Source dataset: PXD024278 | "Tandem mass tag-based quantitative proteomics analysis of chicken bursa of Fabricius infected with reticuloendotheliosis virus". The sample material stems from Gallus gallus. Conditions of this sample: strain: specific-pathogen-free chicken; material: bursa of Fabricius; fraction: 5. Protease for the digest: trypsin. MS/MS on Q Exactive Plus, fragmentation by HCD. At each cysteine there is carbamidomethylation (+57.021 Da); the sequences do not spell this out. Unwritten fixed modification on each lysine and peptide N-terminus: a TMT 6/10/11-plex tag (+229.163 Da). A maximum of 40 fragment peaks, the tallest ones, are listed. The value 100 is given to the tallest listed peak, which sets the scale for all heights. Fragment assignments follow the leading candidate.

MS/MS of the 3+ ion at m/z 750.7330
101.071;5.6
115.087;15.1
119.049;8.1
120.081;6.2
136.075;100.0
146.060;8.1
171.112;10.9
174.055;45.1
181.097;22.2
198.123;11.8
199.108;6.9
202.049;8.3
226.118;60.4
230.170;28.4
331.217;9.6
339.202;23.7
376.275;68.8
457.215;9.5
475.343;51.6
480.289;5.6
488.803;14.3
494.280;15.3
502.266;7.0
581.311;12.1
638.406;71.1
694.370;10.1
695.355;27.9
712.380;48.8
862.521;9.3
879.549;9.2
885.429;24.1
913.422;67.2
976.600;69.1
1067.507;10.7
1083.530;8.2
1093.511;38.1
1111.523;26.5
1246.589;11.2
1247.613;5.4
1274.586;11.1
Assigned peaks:
136.075: Y immonium
638.406: y(3)
976.600: y(6)
376.275: y(1)
913.422: b(5)
226.118: internal-PQ
475.343: y(2)
1093.511: b(7)-H2O
230.170: tag ion
695.355: b(4)
1111.523: b(7)
885.429: a(5)
339.202: internal-PQL
181.097: internal-PT-H2O
494.280: b(2)
488.803: y(6)^2
581.311: b(3)
198.123: internal-PQ-CO
1246.589: a(8)
1274.586: b(8)
171.112: internal-PT-CO
331.217: b(1)
862.521: y(5)-NH3
879.549: y(5)
1083.530: a(7)
502.266: internal-YPQL
199.108: internal-PT
101.071: Q immonium
480.289: y(6)-NH3^2
Peptide call: TYSNW[Dioxidation]PTYPQLYVK
Confidence: 0.90
Alternative assignments: none close
PTMs: dioxidation on W5
Formula: C101[13C]8H158N20[15N]2O29
Calculated mass: 2249.1774 Da
Mass error: -0.1 ppm
Share of listed intensity explained: 83%
Protein match: Glutaredoxin-3 (GLRX3, A0A8V0X242)
Position in protein: 288-301
Precursor neutral mass: 2249.177 Da
Stretches of unproven order: P6-T7, Q10-L11